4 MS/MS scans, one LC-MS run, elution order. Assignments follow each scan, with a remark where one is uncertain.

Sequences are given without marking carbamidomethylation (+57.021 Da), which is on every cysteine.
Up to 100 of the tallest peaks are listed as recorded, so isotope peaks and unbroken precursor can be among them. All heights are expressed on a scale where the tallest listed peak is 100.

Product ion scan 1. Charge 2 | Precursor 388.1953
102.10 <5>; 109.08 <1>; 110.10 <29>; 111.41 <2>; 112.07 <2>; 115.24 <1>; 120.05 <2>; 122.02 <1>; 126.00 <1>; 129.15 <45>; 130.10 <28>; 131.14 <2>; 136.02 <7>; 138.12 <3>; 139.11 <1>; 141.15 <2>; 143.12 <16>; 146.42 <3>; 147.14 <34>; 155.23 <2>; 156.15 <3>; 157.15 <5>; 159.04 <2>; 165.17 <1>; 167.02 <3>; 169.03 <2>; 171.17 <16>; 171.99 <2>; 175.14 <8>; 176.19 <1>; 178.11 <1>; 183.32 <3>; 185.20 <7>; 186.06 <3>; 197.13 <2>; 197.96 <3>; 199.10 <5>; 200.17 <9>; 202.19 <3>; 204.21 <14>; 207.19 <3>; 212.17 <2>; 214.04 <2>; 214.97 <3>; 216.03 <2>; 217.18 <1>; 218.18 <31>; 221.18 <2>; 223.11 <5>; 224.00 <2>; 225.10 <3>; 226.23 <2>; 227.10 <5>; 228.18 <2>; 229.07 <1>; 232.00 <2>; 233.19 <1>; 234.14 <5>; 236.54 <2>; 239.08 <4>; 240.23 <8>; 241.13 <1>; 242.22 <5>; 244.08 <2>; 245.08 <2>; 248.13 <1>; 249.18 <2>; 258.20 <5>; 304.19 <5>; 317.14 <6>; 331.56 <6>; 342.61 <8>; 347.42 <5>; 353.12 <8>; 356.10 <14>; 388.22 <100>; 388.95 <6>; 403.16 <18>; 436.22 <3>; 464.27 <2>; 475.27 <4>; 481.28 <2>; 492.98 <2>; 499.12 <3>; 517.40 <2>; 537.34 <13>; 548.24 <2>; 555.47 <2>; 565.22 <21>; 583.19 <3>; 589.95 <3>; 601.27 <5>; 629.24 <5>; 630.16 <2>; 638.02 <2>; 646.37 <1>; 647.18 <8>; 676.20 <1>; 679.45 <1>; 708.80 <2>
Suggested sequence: unknown

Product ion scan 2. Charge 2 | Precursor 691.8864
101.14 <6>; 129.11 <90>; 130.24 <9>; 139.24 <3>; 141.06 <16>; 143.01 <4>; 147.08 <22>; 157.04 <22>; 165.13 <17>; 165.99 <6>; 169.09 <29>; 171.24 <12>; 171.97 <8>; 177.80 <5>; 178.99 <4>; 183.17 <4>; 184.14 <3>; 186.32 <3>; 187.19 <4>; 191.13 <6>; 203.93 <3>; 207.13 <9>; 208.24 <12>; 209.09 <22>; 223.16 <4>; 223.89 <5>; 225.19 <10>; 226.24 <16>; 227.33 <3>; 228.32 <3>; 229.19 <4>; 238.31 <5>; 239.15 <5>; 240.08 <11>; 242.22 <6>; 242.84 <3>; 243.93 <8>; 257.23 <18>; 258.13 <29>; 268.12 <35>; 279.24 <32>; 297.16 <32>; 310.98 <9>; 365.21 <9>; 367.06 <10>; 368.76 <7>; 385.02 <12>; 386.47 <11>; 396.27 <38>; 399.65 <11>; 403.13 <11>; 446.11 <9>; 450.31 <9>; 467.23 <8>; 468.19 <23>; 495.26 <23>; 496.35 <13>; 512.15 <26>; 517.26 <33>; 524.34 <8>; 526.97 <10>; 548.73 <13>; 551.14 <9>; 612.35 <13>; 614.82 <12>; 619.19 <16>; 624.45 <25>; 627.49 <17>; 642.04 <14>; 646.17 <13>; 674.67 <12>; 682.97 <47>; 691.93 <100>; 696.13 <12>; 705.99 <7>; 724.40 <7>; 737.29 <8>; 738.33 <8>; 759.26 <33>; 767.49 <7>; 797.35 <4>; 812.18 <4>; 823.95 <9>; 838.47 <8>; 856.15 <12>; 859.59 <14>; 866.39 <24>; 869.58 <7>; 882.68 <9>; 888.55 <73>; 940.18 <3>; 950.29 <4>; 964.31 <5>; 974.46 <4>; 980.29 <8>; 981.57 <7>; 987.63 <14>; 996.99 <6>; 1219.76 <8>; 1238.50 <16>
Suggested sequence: KPAVVELENQQK
Reliability: secure
Modifications: none | Order not shown by the fragments: K1-P2
Fragment annotation:
101.14  a1
129.11  y1-H2O
147.08  y1
209.09  b2-NH3
226.24  b2
257.23  y2-H2O
258.13  y2-NH3
279.24  b3-H2O
297.16  b3
396.27  b4
403.13  y3
467.23  a5
495.26  b5
517.26  y4
624.45  b6
646.17  y5
682.97  precursor-H2O^2+
737.29  b7
759.26  y6
838.47  a8
866.39  b8
888.55  y7
987.63  y8

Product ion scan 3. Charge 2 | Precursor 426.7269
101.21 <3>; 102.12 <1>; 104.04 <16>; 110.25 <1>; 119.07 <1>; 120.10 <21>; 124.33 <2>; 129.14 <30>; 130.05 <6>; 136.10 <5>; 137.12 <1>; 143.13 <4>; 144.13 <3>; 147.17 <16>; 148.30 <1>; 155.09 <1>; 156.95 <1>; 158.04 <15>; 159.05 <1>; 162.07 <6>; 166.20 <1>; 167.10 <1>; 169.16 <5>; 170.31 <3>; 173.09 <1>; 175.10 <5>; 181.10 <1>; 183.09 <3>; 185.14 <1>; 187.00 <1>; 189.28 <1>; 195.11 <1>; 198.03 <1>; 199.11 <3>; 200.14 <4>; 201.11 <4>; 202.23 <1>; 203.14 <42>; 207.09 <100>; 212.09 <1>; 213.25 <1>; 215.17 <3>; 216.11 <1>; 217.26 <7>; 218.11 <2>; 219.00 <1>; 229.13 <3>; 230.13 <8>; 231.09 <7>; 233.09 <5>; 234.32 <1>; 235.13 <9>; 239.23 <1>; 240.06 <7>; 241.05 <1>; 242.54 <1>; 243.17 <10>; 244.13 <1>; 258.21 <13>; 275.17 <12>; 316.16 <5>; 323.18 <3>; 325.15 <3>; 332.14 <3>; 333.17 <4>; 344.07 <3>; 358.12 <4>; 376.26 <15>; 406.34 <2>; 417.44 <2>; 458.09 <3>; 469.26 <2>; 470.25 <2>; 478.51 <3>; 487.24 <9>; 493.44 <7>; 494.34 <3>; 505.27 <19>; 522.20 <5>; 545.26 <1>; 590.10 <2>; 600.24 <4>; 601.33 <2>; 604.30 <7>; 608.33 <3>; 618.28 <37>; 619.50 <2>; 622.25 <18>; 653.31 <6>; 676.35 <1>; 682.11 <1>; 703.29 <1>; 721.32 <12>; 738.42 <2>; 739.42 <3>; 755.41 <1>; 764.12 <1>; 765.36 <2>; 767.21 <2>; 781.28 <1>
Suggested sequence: SFIETQK
Reliability: secure
Modifications: none | Order not shown by the fragments: none
Fragment annotation:
120.10  imm F
129.14  y1-H2O
147.17  y1
207.09  a2
235.13  b2
258.21  y2-NH3
275.17  y2
376.26  y3
487.24  y4-H2O
505.27  y4
618.28  y5
765.36  y6

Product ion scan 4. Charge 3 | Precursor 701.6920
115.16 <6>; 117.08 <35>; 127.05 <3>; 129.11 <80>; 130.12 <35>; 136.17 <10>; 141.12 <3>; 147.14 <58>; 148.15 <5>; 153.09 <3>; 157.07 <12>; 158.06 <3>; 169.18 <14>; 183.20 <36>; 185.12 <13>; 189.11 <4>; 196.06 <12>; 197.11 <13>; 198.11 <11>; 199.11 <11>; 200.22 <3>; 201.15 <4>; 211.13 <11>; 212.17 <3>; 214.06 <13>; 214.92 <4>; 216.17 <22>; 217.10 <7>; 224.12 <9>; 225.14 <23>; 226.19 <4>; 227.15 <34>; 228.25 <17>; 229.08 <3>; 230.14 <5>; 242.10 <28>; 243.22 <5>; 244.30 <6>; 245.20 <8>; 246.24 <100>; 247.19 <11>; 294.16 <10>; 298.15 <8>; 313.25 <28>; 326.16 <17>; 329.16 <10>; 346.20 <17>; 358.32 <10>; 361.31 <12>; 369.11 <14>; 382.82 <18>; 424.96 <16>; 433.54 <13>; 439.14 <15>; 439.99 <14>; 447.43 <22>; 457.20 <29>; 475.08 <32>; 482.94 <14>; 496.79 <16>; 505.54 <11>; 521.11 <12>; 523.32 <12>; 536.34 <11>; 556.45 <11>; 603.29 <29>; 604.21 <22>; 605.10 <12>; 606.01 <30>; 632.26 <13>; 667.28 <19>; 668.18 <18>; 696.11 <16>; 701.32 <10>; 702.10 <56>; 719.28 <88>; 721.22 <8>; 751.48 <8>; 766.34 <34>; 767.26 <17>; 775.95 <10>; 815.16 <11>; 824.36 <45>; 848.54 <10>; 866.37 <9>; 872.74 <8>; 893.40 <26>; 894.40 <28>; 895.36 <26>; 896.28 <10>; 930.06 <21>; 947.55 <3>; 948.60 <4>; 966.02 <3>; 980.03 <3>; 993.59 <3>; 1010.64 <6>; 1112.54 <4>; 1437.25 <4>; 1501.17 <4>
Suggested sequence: no peptide assigned

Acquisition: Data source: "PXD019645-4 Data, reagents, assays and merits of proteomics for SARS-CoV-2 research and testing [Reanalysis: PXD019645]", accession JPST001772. The enzyme used for digestion was trypsin. Instrument of acquisition: Orbitrap Fusion Lumos. Fragment masses are of low resolution, good to about 0.5 m/z.